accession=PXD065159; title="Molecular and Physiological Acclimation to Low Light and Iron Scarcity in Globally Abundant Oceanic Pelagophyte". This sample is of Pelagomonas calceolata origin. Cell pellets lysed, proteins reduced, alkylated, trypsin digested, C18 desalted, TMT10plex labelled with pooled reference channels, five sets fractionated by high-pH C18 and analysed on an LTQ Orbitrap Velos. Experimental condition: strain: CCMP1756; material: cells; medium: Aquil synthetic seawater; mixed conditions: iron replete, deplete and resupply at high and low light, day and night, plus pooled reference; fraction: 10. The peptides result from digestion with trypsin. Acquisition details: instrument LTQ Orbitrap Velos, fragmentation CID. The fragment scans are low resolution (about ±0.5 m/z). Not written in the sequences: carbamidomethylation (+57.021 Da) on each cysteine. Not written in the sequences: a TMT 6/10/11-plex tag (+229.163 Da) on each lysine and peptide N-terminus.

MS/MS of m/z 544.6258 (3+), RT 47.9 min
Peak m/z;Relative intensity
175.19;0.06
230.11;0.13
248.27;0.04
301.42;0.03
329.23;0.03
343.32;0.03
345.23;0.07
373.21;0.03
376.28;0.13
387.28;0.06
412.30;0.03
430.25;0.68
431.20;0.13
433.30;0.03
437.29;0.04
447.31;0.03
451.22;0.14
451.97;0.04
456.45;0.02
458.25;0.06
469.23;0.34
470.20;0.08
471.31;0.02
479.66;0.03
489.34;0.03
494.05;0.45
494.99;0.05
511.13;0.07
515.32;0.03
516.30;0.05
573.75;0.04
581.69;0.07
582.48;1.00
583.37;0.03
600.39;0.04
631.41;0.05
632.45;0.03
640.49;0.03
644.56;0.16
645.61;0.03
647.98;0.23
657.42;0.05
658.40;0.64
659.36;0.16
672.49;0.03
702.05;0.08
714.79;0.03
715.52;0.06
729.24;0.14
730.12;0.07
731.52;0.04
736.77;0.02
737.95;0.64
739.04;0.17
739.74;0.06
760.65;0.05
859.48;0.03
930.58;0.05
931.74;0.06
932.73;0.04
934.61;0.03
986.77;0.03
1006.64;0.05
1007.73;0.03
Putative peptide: DKAQFDMYR
Posterior probability: 99%
Formula: C67[13C]8H116N16[15N]2O20S | Monoisotopic mass: 1630.8543 Da | Precursor mass error: +0.8 ppm | Intensity explained: 41% | Backbone bonds with an ion: 6 of 8 | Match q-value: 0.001 | Species: Pelagomonas calceolata | Neutral mass: 1630.856 Da | Stretches of unproven order: Q4-D6
Labelled peaks:
- y1, 175.19
- b1, 345.23
- y6++ or y8+++, 430.25
- b4++ or y3-H2O, 451.22
- y3, 469.23
- y3 iso1, 470.20
- b6++, 582.48
- y8++, 644.56
- b7++, 647.98
- b8++, 729.24
- y6, 859.48
- y7, 930.58